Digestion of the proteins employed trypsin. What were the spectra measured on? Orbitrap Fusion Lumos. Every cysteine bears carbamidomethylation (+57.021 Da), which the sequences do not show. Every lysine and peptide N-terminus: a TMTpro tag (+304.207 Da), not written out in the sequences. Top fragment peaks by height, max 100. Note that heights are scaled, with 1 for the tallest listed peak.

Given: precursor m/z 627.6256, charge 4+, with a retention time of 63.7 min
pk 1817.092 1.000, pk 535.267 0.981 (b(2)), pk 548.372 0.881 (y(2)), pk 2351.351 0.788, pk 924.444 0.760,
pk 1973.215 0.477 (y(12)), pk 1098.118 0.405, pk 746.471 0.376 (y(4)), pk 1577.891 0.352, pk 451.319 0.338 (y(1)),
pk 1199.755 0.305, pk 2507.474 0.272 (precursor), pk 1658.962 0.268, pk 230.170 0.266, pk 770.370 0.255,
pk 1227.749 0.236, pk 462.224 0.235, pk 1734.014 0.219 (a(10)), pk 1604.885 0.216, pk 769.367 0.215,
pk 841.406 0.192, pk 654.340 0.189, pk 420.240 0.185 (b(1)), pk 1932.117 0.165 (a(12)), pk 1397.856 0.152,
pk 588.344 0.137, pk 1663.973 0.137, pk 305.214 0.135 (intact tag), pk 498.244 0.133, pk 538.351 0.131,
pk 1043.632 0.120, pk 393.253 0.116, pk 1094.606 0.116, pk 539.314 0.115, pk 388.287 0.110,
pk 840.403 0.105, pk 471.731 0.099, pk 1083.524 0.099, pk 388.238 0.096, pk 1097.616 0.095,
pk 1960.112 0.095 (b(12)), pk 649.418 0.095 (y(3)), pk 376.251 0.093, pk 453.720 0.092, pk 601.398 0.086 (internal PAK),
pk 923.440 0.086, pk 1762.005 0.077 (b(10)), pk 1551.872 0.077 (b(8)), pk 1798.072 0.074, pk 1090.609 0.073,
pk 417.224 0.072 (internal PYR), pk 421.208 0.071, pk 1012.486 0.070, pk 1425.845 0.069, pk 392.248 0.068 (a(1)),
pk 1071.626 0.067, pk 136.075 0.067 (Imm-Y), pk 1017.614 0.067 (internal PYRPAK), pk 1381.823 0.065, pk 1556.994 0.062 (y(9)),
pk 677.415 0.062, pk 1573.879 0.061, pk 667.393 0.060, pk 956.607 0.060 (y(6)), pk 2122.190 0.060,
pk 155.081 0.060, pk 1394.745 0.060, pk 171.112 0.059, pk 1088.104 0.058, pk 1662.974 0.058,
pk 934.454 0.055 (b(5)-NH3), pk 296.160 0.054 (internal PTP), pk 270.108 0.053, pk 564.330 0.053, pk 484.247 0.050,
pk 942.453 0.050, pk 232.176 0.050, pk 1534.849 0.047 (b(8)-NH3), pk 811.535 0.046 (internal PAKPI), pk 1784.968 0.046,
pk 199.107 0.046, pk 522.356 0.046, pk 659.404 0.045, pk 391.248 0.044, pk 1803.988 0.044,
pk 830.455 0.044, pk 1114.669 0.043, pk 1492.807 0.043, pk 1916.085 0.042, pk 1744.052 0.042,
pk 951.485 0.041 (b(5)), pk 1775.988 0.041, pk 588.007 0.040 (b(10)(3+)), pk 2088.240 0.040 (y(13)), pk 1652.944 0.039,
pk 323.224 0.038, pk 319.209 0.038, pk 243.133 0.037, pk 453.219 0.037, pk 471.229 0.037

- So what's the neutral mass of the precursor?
  2506.473 Da. Working: subtract the proton mass 1.00728 from the m/z, then multiply by 4.

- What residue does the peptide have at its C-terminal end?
  K (lysine).

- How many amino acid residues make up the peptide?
  14 amino acid residues.

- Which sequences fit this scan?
  DDPYRPAKPIPTPK
Est. probability: 99%

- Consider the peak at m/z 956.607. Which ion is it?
  The peak at m/z 956.607 is y(6): the last 6 residues (PIPTPK), charge 1+.

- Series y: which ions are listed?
  y1, y2, y3, y4, y6, y9, y12 and y13.